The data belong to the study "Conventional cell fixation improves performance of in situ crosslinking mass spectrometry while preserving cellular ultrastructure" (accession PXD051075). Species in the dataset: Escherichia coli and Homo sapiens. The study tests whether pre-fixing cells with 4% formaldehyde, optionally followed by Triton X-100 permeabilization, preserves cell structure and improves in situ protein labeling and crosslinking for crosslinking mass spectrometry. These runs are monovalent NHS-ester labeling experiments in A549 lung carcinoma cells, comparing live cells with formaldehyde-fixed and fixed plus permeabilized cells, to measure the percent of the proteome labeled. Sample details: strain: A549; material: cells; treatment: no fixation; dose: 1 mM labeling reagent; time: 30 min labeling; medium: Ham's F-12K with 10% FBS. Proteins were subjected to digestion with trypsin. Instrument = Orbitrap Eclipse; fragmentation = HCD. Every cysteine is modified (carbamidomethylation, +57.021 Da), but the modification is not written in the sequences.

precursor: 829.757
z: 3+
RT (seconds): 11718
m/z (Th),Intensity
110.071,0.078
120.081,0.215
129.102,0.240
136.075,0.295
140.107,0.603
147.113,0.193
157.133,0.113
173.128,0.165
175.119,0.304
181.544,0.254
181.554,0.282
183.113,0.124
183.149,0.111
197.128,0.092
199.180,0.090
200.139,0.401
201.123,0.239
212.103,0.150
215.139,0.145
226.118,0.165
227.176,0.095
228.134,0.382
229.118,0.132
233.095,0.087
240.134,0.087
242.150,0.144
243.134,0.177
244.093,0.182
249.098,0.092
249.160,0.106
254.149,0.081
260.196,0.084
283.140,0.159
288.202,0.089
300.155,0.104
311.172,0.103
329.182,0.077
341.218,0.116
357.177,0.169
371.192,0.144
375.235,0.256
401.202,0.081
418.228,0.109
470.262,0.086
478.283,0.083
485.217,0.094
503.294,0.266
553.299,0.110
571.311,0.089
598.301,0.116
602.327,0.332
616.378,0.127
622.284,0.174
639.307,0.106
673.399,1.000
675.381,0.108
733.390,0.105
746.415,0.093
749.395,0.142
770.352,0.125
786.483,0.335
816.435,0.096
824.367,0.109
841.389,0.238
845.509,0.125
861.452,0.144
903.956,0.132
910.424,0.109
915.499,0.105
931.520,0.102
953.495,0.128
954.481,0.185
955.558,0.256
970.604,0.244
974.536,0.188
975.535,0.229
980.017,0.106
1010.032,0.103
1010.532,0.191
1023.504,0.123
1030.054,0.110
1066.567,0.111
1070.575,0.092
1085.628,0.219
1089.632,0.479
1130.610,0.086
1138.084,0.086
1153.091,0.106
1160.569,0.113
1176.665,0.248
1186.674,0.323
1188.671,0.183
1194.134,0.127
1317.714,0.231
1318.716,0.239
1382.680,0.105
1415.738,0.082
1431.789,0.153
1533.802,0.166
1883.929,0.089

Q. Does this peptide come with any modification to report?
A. Yes, the following: propionylation on K15.

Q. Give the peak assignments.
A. 175.12 is y1 +R, 288.20 is y2 +L, 375.24 is y3 +S, 503.29 is y4 +Q, 616.38 is y5 +L, 673.40 is y6 +G, 786.48 is y7 +L, 970.60 is y8 +K[+56.0262], 1085.63 is y9 +D, 1186.67 is y10 +T, 1317.71 is y11 +M, 1533.80 is y13 +SE, 244.09 is b2 +QD, 357.18 is b3 +L, 639.31 is b6 +PNA, 770.35 is b7 +M, 841.39 is b8 +A, 954.48 is b9 +I, 622.28 is b6-17, 824.37 is b8-17, 1023.50 is b10-18, 329.18 is a3, 283.14 is int PNA, 401.20 is int TDK[+56.0262], 470.26 is int DK[+56.0262]LG, 485.22 is int PNAMA, 598.30 is int PNAMAI, 1318.72 is y11 isotope

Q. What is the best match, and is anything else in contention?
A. QDLPNAMAISEMTDK[+56.0262]LGLQSLR [90%]

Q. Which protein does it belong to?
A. ADP-ribosylation factor 4 (ARF4, P18085, Homo sapiens), residues 128 to 149.

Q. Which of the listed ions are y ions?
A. y1, y2, y3, y4, y5, y6, y7, y8, y9, y10, y11 and y13.

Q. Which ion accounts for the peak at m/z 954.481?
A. m/z 954.481, ion b9, the first 9 residues (QDLPNAMAI), charge 1+.

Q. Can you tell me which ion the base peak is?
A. The signal at m/z 673.399 is annotated y6: the last 6 residues (GLQSLR), charge 1+.